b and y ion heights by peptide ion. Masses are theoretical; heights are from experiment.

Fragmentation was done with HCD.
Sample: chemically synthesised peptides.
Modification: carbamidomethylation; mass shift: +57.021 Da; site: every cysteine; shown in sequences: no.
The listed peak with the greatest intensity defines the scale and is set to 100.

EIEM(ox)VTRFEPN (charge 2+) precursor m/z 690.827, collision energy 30
[1151.5402]=30 = b9;
[1138.5198]=8 = y9;
[1022.4976]=7 = b8;
[1009.4772]=5 = y8;
[875.4291]=5 = b7;
[862.4418]=11 = y7;
[763.3734]=19 = y6;
[662.3256]=8 = y5;
[618.2803]=7 = b5;
[569.7635]=2 = y9++;
[511.7524]=6 = b8++;
[372.1765]=3 = b3;
[359.1561]=2 = y3;
[243.1339]=13 = b2;
[230.1135]=100 = y2;
[133.0608]=7 = y1

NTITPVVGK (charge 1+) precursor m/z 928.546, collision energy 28
[814.5033]=2 = y8;
[782.4407]=3 = b8;
[725.4192]=16 = b7;
[713.4556]=7 = y7;
[626.3508]=11 = b6;
[600.3715]=29 = y6;
[527.2824]=4 = b5;
[499.3239]=100 = y5;
[430.2296]=31 = b4;
[329.1819]=9 = b3;
[303.2027]=12 = y3;
[216.0979]=7 = b2;
[204.1343]=3 = y2

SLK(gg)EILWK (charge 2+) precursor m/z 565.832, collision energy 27
[984.5513]=23 = b7;
[930.5407]=100 = y6;
[798.4720]=25 = b6;
[688.4028]=56 = y5;
[685.3879]=19 = b5;
[572.3038]=11 = b4;
[559.3602]=17 = y4;
[522.3160]=26 = y7++;
[465.7740]=78 = y6++;
[446.2762]=30 = y3;
[443.2613]=41 = b3;
[333.1921]=54 = y2;
[201.1234]=28 = b2;
[147.1128]=43 = y1

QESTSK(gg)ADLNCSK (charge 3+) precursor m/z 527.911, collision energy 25
[1136.5365]=2 = y9;
[1049.5044]=2 = y8;
[807.3665]=75 = y7;
[775.3581]=2 = b6;
[736.3294]=100 = y6;
[727.3330]=8 = y12++;
[718.3095]=6 = b12++;
[662.8117]=44 = y11++;
[621.3025]=58 = y5;
[619.2957]=13 = y10++;
[568.7719]=27 = y9++;
[533.2202]=6 = b5;
[525.2559]=24 = y8++;
[508.2184]=61 = y4;
[481.2147]=5 = b8++;
[446.1881]=3 = b4;
[423.7012]=4 = b7++;
[404.1869]=6 = y7++;
[394.1755]=13 = y3;
[388.1827]=3 = b6++;
[368.6683]=4 = y6++;
[311.1549]=5 = y5++;
[258.1085]=12 = b2;
[234.1448]=6 = y2;
[147.1128]=3 = y1

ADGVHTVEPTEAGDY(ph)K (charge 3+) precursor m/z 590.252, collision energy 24
[1136.5219]=8 = b11;
[1007.4792]=16 = b10;
[960.3710]=18 = y8;
[906.4316]=1 = b9;
[863.3182]=16 = y7;
[849.3564]=5 = y15++;
[809.3788]=97 = b8;
[791.8429]=14 = y14++;
[762.2706]=39 = y6;
[713.7980]=2 = y12++;
[680.3362]=15 = b7;
[633.2280]=92 = y5;
[632.7938]=3 = b13++;
[604.2831]=22 = b12++;
[581.2678]=11 = b6;
[568.7646]=37 = b11++;
[562.1909]=100 = y4;
[545.2104]=3 = y9++;
[505.1694]=9 = y3;
[504.2433]=24 = b10++;
[480.6891]=88 = y8++;
[480.2201]=3 = b5;
[453.7194]=19 = b9++;
[405.1931]=13 = b8++;
[390.1425]=28 = y2;
[381.6389]=4 = y6++;
[340.6718]=1 = b7++;
[317.1176]=11 = y5++;
[281.5991]=3 = y4++;
[244.0928]=2 = b3;
[187.0713]=7 = b2;
[147.1128]=1 = y1

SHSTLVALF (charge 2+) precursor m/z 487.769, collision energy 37
[696.3675]=32 = b7;
[625.3304]=45 = b6;
[526.2620]=49 = b5;
[413.1779]=18 = b4;
[312.1302]=13 = b3;
[279.1703]=15 = y2;
[225.0982]=39 = b2;
[166.0863]=100 = y1